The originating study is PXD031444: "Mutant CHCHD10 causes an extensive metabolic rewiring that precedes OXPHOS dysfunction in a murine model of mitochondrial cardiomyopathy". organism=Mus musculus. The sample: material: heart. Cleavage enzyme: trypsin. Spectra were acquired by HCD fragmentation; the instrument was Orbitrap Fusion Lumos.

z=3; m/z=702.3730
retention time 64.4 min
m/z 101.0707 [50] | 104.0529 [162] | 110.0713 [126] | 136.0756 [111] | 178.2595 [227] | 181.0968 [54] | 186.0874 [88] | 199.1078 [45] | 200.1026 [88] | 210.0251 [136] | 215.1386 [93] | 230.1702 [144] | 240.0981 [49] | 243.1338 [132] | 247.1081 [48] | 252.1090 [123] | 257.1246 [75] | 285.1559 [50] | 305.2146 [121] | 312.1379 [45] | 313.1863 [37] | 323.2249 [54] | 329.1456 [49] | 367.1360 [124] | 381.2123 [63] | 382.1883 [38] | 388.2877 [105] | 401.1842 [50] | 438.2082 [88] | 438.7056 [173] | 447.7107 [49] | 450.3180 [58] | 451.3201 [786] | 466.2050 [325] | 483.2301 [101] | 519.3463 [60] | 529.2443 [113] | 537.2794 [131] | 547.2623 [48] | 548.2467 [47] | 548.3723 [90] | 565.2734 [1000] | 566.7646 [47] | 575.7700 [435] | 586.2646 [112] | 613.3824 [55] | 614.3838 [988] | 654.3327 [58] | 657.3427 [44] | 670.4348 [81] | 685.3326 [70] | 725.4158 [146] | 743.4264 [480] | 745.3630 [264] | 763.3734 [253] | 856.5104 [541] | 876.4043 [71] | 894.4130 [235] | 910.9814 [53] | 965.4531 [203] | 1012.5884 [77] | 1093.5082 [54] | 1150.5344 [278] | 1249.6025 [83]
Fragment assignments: {"b5+": 565.2734, "y2+": 614.3838, "y1+": 451.3201, "y4+": 856.5104, "y3+": 743.4264, "b11++": 575.7700, "b4+": 466.2050, "b11+": 1150.5344, "b7-H2O+": 745.3630, "b7+": 763.3734, "b8+": 894.4130, "b9+": 965.4531, "b8-H2O++": 438.7056, "imm M": 104.0529, "y3-H2O+": 725.4158, "int LE": 243.1338, "a5+": 537.2794, "imm H": 110.0713, "b3+": 367.1360, "b2+": 252.1090, "intact tag": 305.2146, "int PTMAQ": 529.2443, "int PTMAQG": 586.2646, "imm Y": 136.0756, "b9++": 483.2301, "int LE-CO": 215.1386, "a4+": 438.2082, "int QG": 186.0874, "int AQ": 200.1026, "b12+": 1249.6025, "int AQG": 257.1246, "b8-H2O+": 876.4043, "int PT-H2O": 181.0968, "b10+": 1093.5082, "int QGV": 285.1559, "imm Q": 101.0707, "int PTMA": 401.1842, "b8++": 447.7107, "int NDV": 329.1456, "b10++": 547.2623, "b11-H2O++": 566.7646, "b5-NH3+": 548.2467, "int PT": 199.1078, "b7++": 382.1883}
Call: HNDVVPTMAQGVLEYK[TMTpro] 0.98
PTMs: a TMTpro tag on K16
Chemical formula: C87[13C]7H150N22[15N]2O28S
Precursor error: +1.1 ppm
Intensity explained: 85%
Backbone bonds with an ion: 13 of 15
Neutral mass: 2104.097 Da